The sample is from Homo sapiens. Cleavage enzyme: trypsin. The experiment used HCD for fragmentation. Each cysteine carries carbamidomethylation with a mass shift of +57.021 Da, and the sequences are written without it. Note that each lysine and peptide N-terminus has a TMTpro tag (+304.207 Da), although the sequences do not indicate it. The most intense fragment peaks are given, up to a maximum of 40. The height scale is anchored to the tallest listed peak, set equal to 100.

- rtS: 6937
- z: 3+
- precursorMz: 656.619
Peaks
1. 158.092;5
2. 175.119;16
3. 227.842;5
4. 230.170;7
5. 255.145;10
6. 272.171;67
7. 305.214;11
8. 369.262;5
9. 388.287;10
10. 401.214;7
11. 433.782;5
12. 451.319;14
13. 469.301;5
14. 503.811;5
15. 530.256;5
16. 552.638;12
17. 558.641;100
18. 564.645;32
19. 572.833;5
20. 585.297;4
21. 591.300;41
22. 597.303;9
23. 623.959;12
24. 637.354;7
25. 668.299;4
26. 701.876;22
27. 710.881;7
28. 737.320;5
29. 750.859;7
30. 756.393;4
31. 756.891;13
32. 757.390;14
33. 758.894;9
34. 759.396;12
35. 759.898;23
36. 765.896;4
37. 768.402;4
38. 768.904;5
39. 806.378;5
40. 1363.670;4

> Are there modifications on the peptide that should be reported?
Yes, phosphorylation on S4, phosphorylation on S5 and phosphorylation on S6.

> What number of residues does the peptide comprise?
10 residues long.

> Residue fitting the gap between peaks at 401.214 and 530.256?
A gap of 129.042 fits glutamate (E), residue mass 129.043.

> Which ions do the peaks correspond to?
y1-NH3+ (158.092), y1+ (175.119), y2-NH3+ (255.145), y2+ (272.171), intact tag (305.214), b1++ (369.262), y3+ (401.214), b2++ (433.782), b3++ (469.301), b4-H3PO4++ (503.811), y4+ (530.256), parent-H3PO4+++ (623.959)

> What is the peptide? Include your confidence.
KEAS[Phospho]S[Phospho]S[Phospho]EEPR (prob. 99%)

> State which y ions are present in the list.
y1, y2, y3 and y4.

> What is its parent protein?
NK-tumor recognition protein (NKTR, P30414), residues 240 to 249.

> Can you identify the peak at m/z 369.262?
The signal at m/z 369.262 is annotated b1++: the first residue (K), charge 2+.

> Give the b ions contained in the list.
b1, b2 and b3.